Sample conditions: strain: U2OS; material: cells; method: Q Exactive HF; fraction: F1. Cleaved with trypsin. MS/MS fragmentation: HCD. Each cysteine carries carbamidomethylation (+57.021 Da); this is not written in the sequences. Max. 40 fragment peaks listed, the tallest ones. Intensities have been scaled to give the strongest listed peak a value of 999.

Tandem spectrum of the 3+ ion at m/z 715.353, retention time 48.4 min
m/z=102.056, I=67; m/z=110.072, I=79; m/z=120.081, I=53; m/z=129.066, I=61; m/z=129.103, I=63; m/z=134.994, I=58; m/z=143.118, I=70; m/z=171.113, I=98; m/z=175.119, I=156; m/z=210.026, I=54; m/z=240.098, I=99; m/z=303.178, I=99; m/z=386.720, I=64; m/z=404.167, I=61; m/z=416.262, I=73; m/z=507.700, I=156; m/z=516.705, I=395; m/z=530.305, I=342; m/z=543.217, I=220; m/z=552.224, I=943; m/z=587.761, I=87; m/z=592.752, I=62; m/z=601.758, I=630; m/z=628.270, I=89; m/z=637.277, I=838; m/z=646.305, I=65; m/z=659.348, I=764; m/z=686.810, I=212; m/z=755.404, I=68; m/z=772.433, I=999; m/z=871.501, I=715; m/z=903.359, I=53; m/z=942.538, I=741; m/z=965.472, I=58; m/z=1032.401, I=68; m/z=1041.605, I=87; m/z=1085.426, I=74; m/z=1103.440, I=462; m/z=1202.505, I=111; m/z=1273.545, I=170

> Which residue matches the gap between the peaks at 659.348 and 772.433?
The residue mass of leucine or isoleucine (L/I) is 113.084, which matches the gap of 113.085.

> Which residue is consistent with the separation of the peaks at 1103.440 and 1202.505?
The peaks are 99.065 apart, matching valine (V) with residue mass 99.068.

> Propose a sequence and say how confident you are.
EHHPESGEEAVAVIENIQR, probability 0.99

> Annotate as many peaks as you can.
a1 102.056, immonium H 110.072, int. AV-CO 143.118, int. AV 171.113, y1 175.119, y2 303.178, y6^2 386.720, b3 404.167, y3 416.262, b9-H2O^2 507.700, b9^2 516.705, y4 530.305, b10-H2O^2 543.217, b10^2 552.224, b11-H2O^2 592.752, b11^2 601.758, b12-H2O^2 628.270, b12^2 637.277, y5 659.348, b13^2 686.810, y6-NH3 755.404, y6 772.433, y7 871.501, b8 903.359, y8 942.538, b9 1032.401, y9 1041.605, b10-H2O 1085.426, b10 1103.440, b11 1202.505, b12 1273.545

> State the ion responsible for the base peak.
m/z 772.433 is assigned as y6, that is, the last 6 residues (IENIQR), charge 1+.

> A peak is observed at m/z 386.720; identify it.
The ion at m/z 386.720 is y6^2, corresponding to the last 6 residues (IENIQR), charge 2+.